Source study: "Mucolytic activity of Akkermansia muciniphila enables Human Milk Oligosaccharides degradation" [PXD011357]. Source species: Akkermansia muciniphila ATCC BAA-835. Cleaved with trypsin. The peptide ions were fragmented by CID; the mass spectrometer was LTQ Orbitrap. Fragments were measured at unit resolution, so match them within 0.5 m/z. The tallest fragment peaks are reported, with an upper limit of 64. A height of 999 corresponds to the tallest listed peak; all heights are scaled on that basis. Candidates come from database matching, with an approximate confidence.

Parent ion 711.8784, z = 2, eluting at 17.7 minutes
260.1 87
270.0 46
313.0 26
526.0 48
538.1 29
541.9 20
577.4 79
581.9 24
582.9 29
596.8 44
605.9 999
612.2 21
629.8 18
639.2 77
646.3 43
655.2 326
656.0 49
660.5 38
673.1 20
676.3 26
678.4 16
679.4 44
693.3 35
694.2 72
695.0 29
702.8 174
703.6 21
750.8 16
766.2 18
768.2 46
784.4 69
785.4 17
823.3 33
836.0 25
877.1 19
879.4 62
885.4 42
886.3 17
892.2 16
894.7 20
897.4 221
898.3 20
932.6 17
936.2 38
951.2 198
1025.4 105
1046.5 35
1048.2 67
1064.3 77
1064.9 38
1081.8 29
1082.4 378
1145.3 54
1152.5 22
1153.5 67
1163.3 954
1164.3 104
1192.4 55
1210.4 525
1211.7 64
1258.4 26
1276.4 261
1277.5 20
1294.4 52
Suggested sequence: IVGAGKEETYDLK (prob. 99%)
Chemical formula: C63H103N15O22
Matched intensity: 79%
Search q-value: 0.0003
Protein: Polyphosphate kinase (ppk, B2UQN5)
Protein's organism: Akkermansia muciniphila
Neutral mass: 1421.742 Da
Residues the ladder does not order: I1-V2, Y10-D11
Fragment annotation:
  260.1 y2
  538.1 y4
  639.2 y5
  768.2 y6
  897.4 y7
  1025.4 y8
  1082.4 y9
  1153.5 y10
  577.4 y10++
  1210.4 y11
  605.9 y11++
  270.0 b3
  655.2 b7
  784.4 b8
  885.4 b9
  1163.3 b11
  1276.4 b12
  879.4 y7-H2O
  1064.3 y9-H2O
  1192.4 y11-H2O
  766.2 b8-H2O
  1145.3 b11-H2O
  1258.4 b12-H2O
  313.0 a4
  702.8 prec-H2O++
  785.4 b8 iso1
  886.3 b9 iso1
  898.3 y7 iso1
  1164.3 b11 iso1
  1277.5 b12 iso1